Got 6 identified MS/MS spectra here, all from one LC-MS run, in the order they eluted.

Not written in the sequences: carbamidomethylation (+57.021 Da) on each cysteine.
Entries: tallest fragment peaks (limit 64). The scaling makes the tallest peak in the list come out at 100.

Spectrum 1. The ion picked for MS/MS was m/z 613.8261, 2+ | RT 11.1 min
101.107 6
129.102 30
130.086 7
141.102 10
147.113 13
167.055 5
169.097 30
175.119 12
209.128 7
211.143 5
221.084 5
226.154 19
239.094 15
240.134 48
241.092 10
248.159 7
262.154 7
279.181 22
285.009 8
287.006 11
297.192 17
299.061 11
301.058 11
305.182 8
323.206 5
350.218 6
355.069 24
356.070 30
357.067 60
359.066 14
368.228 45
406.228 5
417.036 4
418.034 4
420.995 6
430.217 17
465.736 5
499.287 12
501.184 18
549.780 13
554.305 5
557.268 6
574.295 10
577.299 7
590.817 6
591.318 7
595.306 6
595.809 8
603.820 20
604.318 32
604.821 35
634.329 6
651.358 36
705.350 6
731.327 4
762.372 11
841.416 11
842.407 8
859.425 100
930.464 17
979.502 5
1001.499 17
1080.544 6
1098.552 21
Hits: {"KPAAPGGAGNTGTK": 0.99}
Peak assignments: y_10+ 859.425; internal PAA 240.134; b_4+ 368.228; p-H2O++ 604.821; internal PA 169.097; y_1-H2O+ 129.102; b_3-H2O+ 279.181; y_13+ 1098.552; b_2+ 226.154; y_10++ 430.217; y_11+ 930.464; y_12+ 1001.499; b_3+ 297.192; y_1+ 147.113; y_13++ 549.780; y_10-H2O+ 841.416; y_9+ 762.372; internal PA-CO 141.102; y_3+ 305.182; y_10-NH3+ 842.407; y_2+ 248.159; y_1-NH3+ 130.086; b_2-NH3+ 209.128; y_6+ 577.299; b_4-H2O+ 350.218; b_13+ 1080.544; y_8+ 705.350; a_1+ 101.107; y_4+ 406.228; y_11++ 465.736; b_12+ 979.502

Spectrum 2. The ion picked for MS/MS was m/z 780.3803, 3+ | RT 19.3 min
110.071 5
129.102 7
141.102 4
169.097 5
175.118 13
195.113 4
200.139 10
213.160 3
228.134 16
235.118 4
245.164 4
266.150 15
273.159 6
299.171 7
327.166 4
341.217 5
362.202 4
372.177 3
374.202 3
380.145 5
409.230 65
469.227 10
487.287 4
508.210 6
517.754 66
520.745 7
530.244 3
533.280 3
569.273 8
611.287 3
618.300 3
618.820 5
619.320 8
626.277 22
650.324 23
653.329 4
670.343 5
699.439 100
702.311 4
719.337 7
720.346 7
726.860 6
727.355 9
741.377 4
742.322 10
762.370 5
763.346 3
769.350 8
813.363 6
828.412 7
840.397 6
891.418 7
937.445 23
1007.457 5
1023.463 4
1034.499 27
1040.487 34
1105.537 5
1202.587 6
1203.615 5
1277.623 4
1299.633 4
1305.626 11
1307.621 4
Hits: {"NLAPHHASPDPPAPPASASDPHR": 0.99}
Peak assignments: y_10++ 517.754; y_3+ 409.230; b_10+ 1040.487; y_10+ 1034.499; y_9+ 937.445; y_13++ 650.324; b_2+ 228.134; internal PPA 266.150; y_1+ 175.118; b_13+ 1305.626; y_9++ 469.227; a_2+ 200.139; b_11++ 569.273; y_7+ 769.350; b_8+ 828.412; b_3+ 299.171; b_10++ 520.745; y_8+ 840.397; y_12+ 1202.587; immonium H 110.071; b_6+ 670.343; y_11+ 1105.537; internal AP 169.097; internal AP-CO 141.102; internal PH 235.118; b_7+ 741.377; internal PP 195.113; internal PASA 327.166; y_13+ 1299.633; b_10-NH3+ 1023.463; internal PHHAS 530.244; y_5+ 611.287; internal PHH 372.177; b_5+ 533.280

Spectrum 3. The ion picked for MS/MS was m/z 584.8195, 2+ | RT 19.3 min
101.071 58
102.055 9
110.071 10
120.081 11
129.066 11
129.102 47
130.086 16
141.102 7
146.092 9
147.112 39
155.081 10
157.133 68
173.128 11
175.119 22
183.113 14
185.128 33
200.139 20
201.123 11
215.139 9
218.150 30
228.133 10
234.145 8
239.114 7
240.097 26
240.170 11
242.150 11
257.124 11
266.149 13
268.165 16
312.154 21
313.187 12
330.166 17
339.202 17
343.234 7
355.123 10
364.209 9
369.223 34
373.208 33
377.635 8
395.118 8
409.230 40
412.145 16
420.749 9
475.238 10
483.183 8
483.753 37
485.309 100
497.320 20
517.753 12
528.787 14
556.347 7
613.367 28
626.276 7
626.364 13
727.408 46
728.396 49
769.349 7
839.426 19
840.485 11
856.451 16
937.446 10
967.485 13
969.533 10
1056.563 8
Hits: {"ALQQN(deam)GAPGIAK": 0.90, "ALQQ(deam)NGAPGIAK": 0.05}
The fragments leave the site open.
Peak assignments, taking the likeliest candidate: y_5+ 485.309; a_2+ 157.133; immonium Q 101.071; y_8+ 728.396; y_1-H2O+ 129.102; y_1+ 147.112; b_2+ 185.128; y_2+ 218.150; y_7+ 613.367; y_2-H2O+ 200.139; y_9-NH3+ 839.426; internal APGI 339.202; y_1-NH3+ 130.086; y_9+ 856.451; internal PGI 268.165; y_10-NH3+ 967.485; b_3+ 313.187; internal GIA 242.150; y_2-NH3+ 201.123; y_6+ 556.347

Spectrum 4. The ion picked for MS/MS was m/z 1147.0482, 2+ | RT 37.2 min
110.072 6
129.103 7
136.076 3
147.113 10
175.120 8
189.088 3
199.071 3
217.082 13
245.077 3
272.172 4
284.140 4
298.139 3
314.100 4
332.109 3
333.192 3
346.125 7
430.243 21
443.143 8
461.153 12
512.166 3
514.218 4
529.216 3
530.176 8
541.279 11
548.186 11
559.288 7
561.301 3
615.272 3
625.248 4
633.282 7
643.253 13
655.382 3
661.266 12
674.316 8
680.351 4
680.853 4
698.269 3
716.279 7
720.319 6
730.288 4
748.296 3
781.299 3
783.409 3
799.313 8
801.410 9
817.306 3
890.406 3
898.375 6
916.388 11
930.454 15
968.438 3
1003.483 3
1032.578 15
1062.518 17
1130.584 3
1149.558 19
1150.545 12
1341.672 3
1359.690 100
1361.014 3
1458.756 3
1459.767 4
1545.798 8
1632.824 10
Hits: {"SEEDSLSSVPISPYKDEPWK": 0.99}
Peak assignments: y_11+ 1359.690; y_3+ 430.243; y_9+ 1149.558; y_8+ 1062.518; b_6-H2O+ 643.253; b_2+ 217.082; b_6+ 661.266; b_4+ 461.153; b_5+ 548.186; b_9-H2O+ 916.388; y_4-H2O+ 541.279; y_14+ 1632.824; y_1+ 147.113; b_4-H2O+ 443.143; b_5-H2O+ 530.176; y_5+ 674.316; y_13+ 1545.798; y_1-H2O+ 129.103; y_4+ 559.288; b_3+ 346.125; internal PW 284.140; internal EDS-H2O 314.100; y_12+ M+1 1459.767; y_11++ M+1 680.853; b_7-H2O+ 730.288; y_11++ 680.351; internal ED 245.077; y_11-H2O+ 1341.672; internal EDS 332.109; immonium Y 136.076; y_12+ 1458.756; b_7+ 748.296; y_2+ 333.192; b_2-H2O+ 199.071; a_2+ 189.088

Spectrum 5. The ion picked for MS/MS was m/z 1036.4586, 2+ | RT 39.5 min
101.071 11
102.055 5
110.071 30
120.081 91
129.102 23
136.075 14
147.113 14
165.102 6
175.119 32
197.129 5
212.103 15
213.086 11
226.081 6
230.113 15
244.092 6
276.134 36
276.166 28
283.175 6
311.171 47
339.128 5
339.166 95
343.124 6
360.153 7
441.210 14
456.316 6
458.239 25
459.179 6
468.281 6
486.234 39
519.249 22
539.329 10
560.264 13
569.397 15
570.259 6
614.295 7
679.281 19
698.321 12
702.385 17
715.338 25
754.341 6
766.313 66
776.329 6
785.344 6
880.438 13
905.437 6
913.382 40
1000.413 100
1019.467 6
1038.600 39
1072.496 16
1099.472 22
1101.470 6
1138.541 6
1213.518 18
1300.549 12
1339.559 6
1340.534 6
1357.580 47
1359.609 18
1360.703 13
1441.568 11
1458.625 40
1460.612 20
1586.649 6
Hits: {"(pyro)-QNLFQTGSNVSFSCGGETR": 0.99}
Peak assignments: y_9+ 1000.413; b_3+ 339.166; immonium F 120.081; y_7+ 766.313; y_13+ 1357.580; a_3+ 311.171; y_8+ 913.382; y_14+ 1458.625; b_4+ 486.234; internal FQ 276.134; y_1+ 175.119; y_2+ 276.166; a_4+ 458.239; b_6+ 715.338; y_5+ 519.249; y_10+ 1099.472; y_6+ 679.281; y_11+ 1213.518; b_10+ 1072.496; internal QT 230.113; internal QT-H2O 212.103; b_6-NH3+ 698.321; y_12+ 1300.549; immonium Q 101.071; b_5+ 614.295; internal TGSN 360.153; y_13-H2O+ 1339.559; y_13-NH3+ 1340.534; internal GGE 244.092; b_2+ 226.081; b_7-H2O+ 754.341; immonium E 102.055

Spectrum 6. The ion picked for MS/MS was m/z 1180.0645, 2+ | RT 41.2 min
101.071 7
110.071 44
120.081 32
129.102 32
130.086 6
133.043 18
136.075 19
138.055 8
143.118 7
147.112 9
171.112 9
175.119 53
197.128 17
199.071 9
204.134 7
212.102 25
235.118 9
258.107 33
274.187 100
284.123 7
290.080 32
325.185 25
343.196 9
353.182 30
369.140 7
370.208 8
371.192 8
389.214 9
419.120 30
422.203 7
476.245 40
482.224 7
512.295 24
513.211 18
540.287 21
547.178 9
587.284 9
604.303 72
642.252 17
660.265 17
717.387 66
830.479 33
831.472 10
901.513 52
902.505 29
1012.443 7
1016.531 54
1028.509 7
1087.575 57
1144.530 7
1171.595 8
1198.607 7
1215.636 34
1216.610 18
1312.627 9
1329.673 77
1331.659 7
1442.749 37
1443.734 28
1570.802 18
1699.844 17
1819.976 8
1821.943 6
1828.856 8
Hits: {"EAGLCEEQLNQADALLQSDVR": 0.99}
Peak assignments: y_2+ 274.187; y_12+ 1329.673; y_5+ 604.303; y_6+ 717.387; y_10+ 1087.575; y_9+ 1016.531; y_1+ 175.119; y_8+ 901.513; y_4+ 476.245; y_13+ 1442.749; y_11+ 1215.636; b_3+ 258.107; y_7+ 830.479; internal CE 290.080; internal CEE 419.120; b_4-H2O+ 353.182; y_14+ 1570.802; b_5-H2O+ 513.211; immonium C(cam) 133.043; b_6-H2O+ 642.252; b_6+ 660.265; y_15+ 1699.844; y_3+ 389.214; y_5-NH3+ 587.284; y_12-NH3+ 1312.627; internal GL 171.112; a_4+ 343.196; internal CEEQ 547.178; b_4+ 371.192; internal GL-CO 143.118; b_9-H2O+ 1012.443; y_11-NH3+ 1198.607; immonium Q 101.071

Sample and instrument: The sample was obtained from Homo sapiens. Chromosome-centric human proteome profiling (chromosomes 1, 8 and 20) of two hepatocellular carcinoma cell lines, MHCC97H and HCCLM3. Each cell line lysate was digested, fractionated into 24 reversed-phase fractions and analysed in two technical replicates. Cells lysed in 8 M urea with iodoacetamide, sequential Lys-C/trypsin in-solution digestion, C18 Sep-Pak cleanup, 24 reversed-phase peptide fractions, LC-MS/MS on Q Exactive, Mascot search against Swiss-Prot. Experimental condition: run type: fraction series; strain: MHCC97H; material: cells; health: hepatocellular carcinoma; method: Q Exactive, data-dependent LC-MS/MS. Tandem mass spectra were obtained by HCD.